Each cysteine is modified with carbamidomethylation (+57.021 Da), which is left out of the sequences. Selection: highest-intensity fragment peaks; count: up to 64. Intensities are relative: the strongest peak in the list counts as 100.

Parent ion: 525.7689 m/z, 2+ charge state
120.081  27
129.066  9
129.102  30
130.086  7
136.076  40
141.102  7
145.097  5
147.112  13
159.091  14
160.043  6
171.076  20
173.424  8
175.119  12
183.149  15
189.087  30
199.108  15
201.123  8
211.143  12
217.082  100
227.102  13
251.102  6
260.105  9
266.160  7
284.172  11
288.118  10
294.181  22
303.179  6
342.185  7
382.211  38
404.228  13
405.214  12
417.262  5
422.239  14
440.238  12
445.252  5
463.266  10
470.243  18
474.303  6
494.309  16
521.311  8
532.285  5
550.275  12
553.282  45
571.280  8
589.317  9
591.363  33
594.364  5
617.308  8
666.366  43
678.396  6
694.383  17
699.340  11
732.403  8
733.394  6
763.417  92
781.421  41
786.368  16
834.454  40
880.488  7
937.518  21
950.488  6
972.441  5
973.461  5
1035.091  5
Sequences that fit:
* TDAPLMQFK [secure]
Calculated monoisotopic mass: 1049.5216 Da
Precursor mass error: +1.6 ppm
Share of listed intensity explained: 53%
Bonds covered: 7 of 8
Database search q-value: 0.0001
Protein match: tRNA (guanine(27)-N(2))-dimethyltransferase (TRMT1L, Q7Z2T5)
Residues: 677-685
Precursor neutral mass: 1049.523 Da
Labelled peaks: imm. F (120.081); y1-H2O (129.102); y1-NH3 (130.086); y1 (147.112); a2 (189.087); b2 (217.082); internal-MQ (260.105); b3 (288.118); y2 (294.181); internal-PLM (342.185); y6^2 (382.211); y3-H2O (404.228); y3-NH3 (405.214); y3 (422.239); internal-PLMQ (470.243); y4 (553.282); internal-PLMQF (617.308); y5 (666.366); y6 (763.417); y7 (834.454)
Probably mixed in: IPEFNWSQMHQR, 3+, precursor 524.92. Ions: y1 (175.119); b2 (211.143); y2 (303.179); y3 (440.238); y4 (571.280); y5 (699.340); y6 (786.368); y7 (972.441)

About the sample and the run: organism=Homo sapiens. The sample: strain: HEK293T; material: cells; genotype: 3x-FLAG empty vector; treatment: anti-FLAG pull-down; extract: anti-FLAG immunoprecipitation. Proteins were cut into peptides with trypsin. Note that the data were acquired on Orbitrap Fusion with HCD fragmentation.